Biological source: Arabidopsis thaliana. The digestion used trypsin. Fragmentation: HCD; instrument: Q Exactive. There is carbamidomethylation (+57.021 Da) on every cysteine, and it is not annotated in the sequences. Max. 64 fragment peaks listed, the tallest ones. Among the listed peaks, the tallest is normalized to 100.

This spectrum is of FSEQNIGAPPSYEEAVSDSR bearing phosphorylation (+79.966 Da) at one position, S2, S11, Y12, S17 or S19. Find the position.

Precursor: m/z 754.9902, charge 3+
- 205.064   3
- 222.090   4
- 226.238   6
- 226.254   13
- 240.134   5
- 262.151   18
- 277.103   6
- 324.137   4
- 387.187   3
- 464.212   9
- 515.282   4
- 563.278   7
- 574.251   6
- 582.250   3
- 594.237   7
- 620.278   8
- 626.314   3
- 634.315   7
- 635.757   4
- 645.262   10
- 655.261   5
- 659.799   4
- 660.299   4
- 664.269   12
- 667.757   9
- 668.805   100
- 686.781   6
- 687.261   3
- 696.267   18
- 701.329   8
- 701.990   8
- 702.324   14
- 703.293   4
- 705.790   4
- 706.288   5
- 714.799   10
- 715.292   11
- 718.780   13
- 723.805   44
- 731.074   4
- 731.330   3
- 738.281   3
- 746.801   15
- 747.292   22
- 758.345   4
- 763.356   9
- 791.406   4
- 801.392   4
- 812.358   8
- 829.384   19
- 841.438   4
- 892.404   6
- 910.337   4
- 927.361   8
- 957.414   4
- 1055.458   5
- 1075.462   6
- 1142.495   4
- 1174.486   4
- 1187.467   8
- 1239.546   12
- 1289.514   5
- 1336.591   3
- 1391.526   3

What is seen for y11^2 at 620.278, y12^2 at 668.805 and y11 at 1239.546 fits S2 and does not fit S11. The observation of y11^2 at 620.278, y12^2 at 668.805 and y11 at 1239.546 is consistent with S2 and inconsistent with Y12. Supporting ion data: y12^2 at 668.805, y7 at 763.356 and y11 at 1239.546. Fit: S2, not S17. The modification is placed on S2, which gives FS(ph)EQNIGAPPSYEEAVSDSR.

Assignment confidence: 99%
Fragment ions: 668.805 y12^2, 829.384 b8-H3PO4, 262.151 y2, 1239.546 y11, 763.356 y7, 464.212 y4, 701.329 b6-H3PO4, 620.278 y11^2, 927.361 b8, 634.315 y6, 563.278 y5, 574.251 int(PPSYE), 892.404 y8, 1055.458 y9, 660.299 y12-H2O^2 13C, 910.337 b8-NH3, 1142.495 y10, 703.293 int(PPSYEE), 659.799 y12-H2O^2, 758.345 b7-H3PO4, 1336.591 y12, 387.187 int(EAVS)